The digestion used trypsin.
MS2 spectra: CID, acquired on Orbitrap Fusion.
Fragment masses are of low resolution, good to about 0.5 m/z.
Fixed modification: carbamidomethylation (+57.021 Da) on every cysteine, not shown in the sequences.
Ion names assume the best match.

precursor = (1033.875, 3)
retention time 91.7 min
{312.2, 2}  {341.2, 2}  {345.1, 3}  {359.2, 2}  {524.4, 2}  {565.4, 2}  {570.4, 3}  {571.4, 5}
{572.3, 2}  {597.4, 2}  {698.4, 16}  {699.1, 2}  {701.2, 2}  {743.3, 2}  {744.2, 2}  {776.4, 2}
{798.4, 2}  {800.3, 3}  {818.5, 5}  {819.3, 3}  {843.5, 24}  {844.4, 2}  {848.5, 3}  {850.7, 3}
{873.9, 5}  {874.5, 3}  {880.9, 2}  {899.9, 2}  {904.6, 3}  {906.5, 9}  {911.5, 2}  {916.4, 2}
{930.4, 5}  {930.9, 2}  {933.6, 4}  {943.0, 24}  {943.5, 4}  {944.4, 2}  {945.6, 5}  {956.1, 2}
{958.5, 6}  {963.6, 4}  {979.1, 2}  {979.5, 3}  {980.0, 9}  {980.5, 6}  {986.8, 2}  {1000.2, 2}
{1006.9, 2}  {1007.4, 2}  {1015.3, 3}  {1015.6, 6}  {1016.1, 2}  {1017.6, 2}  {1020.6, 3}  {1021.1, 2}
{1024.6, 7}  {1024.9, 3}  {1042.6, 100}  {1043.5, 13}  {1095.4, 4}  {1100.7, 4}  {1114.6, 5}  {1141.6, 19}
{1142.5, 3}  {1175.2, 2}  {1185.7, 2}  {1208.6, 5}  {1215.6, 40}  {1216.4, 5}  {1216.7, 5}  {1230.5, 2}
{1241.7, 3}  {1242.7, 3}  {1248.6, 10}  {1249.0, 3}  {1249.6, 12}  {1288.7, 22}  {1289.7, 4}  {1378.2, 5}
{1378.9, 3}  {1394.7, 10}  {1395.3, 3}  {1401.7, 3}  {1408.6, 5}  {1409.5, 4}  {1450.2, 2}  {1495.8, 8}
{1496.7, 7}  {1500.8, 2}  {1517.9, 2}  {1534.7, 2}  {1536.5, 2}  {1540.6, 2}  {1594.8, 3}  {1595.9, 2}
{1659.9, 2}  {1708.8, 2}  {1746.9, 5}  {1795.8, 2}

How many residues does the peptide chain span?
Its length is 28 residues.

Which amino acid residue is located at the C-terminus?
K = lysine.

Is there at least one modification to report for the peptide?
None to report.

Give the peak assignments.
848.5 [y8], 1042.6 [y10], 1141.6 [y11], 571.4 [y11++], 1288.7 [y12], 1659.9 [y15], 943.0 [y17++], 1175.2 [y21++], 1394.7 [y25++], 312.2 [b3], 524.4 [b5], 963.6 [b9], 1100.7 [b10], 1215.6 [b11], 906.5 [b16++], 980.0 [b17++], 1378.2 [b25++], 1024.6 [y10-H2O], 1043.5 [y10 M+1], 1142.5 [y11 M+1], 1289.7 [y12 M+1]

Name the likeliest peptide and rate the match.
TPLPDQVVIHDPKEELFVPPTTSVDPTK
Assignment confidence: 99%

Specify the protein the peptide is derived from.
40S ribosomal protein S3 (AB1Y20_010291, A0AB34K8H5), residues 202 to 229.

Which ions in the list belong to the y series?
y8, y10, y11, y12, y15, y17, y21 and y25.

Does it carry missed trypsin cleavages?
It contains 1, located after K13.